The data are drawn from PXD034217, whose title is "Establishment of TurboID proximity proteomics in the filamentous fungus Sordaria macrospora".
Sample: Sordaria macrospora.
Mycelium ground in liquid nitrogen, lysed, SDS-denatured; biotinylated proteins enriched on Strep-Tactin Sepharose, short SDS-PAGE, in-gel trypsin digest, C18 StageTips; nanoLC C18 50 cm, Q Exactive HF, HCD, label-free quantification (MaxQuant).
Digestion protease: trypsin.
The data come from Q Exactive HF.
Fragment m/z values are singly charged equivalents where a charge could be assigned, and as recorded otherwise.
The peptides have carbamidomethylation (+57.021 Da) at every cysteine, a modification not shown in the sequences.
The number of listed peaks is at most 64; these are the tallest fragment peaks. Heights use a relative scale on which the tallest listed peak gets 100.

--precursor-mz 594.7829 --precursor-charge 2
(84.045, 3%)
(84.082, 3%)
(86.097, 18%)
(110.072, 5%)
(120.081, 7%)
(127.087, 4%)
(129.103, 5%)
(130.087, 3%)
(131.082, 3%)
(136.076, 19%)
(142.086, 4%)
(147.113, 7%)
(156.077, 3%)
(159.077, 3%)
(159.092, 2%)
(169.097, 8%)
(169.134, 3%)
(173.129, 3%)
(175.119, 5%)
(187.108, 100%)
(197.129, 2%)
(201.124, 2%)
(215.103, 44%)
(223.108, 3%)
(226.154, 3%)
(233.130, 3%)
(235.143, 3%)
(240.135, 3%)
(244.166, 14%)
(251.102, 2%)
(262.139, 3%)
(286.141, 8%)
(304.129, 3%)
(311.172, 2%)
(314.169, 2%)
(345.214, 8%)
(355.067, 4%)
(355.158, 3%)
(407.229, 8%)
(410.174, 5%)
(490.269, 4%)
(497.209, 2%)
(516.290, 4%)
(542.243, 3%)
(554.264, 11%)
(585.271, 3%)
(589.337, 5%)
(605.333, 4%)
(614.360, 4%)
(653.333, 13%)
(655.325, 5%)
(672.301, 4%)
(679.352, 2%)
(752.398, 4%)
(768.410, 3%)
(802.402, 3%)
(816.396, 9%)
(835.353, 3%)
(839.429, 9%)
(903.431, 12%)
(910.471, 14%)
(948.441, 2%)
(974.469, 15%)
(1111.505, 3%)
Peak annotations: imm. K-NH3 84.08 | y1-H2O 129.10 | y1-NH3 130.09 | int(AS-CO) 131.08 | imm. Y 136.08 | y1 147.11 | int(AS) 159.08 | a2 187.11 | b2 215.10 | int(SY-CO) 223.11 | y2-H2O 226.15 | y2 244.17 | int(SY) 251.10 | b3 286.14 | b4-H2O 355.16 | y3 407.23 | int(YVM(ox)) 410.17 | y4-CH4SO 490.27 | int(SYVM(ox)) 497.21 | y4 554.26 | y5-CH4SO 589.34 | y5 653.33 | y6-CH4SO 752.40 | y6 816.40 | y7-CH4SO 839.43 | y7 903.43 | y8-CH4SO 910.47 | y8 974.47
Putative peptide: DVASYVM(ox)YPK
Est. probability: 99%
Also possible: n/a
Formula: C54H81N11O17S
Calculated monoisotopic mass: 1187.5533 Da
Precursor mass error: -1.7 ppm
Backbone bonds with an ion: 8 of 9
Protein match: Pyruvate carboxylase (SMACR_05967, A0A8S8ZUM7)
Residues: 975-984
Protein's organism: Sordaria macrospora
Precursor neutral mass: 1187.551 Da